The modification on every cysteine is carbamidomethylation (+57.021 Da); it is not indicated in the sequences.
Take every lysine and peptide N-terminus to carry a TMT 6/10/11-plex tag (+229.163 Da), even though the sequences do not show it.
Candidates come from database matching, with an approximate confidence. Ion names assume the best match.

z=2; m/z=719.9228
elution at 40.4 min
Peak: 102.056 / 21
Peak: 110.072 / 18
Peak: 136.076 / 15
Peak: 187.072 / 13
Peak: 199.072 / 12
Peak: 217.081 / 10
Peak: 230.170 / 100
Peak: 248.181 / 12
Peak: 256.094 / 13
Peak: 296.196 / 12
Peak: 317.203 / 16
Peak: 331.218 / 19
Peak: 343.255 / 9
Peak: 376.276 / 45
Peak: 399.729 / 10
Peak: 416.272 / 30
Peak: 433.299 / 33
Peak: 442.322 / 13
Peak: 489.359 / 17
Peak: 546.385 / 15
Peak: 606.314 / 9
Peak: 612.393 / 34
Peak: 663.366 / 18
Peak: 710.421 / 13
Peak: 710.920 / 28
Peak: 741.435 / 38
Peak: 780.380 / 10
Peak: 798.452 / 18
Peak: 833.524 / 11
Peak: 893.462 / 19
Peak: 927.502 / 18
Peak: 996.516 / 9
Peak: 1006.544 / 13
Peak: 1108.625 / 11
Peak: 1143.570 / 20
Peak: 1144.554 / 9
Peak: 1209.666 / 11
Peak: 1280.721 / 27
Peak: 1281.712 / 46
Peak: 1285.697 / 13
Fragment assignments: 376.276 y1; 433.299 y2; 546.385 y3; 833.524 y6; 1108.625 y9; 331.218 b1; 606.314 b4; 780.380 b6; 893.462 b7; 1006.544 b8; 416.272 y2-NH3; 710.920 parent-H2O^2; 230.170 whole tag
Candidates, best first:
1. TSGMSSLLGK [99%]
Modifications: only the fixed ones; Mass error: +3.0 ppm; Bonds covered: 6 of 9; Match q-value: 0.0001; Residues whose order the peaks leave open: S2-M4

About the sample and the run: Taxon: Rattus norvegicus. Sample conditions: material: adenohypophysis; multiplexed conditions: negative control and GnRH (gonadorelin) treated. Protease: trypsin. Data were collected with HCD fragmentation on Q Exactive HF.